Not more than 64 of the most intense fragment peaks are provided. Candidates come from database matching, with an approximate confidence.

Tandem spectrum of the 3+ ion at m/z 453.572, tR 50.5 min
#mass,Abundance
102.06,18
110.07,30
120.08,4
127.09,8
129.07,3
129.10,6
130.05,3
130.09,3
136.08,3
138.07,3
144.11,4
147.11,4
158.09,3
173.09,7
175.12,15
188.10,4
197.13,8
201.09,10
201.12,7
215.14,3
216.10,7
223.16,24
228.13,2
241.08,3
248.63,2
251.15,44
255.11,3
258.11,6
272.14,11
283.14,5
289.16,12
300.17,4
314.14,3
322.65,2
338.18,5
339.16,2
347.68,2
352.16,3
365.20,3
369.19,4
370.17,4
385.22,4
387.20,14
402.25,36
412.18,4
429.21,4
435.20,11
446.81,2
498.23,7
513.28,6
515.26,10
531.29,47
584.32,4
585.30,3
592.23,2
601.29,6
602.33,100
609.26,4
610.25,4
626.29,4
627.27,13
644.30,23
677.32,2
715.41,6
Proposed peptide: (+43.01)-NTKQEIAEINR - confident, 99%
Molecular formula: C55H95N19O21
Matched intensity: 61%
Bond coverage: 8 of 10
Observed mass: 1357.694 Da
Ion assignments: {"102.06": "immonium E", "158.09": "y1-NH3", "173.09": "internal-AE-CO", "175.12": "y1", "201.09": "internal-AE", "228.13": "internal-IN", "258.11": "internal-QE", "272.14": "y2-NH3", "289.16": "y2", "314.14": "b5-NH3++", "322.65": "b5++", "369.19": "b3-H2O", "370.17": "b3-NH3", "385.22": "y3-NH3", "387.20": "b3", "402.25": "y3", "498.23": "b4-NH3", "513.28": "y4-H2O", "515.26": "b4", "531.29": "y4", "584.32": "y5-H2O", "585.30": "y5-NH3", "602.33": "y5", "626.29": "b5-H2O", "627.27": "b5-NH3", "644.30": "b5", "715.41": "y6"}

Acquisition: Sample: Homo sapiens. Sample details: material: saliva; clinical group: healthy; fraction: 5. The digest was prepared with trypsin. MS2 fragmentation method: HCD.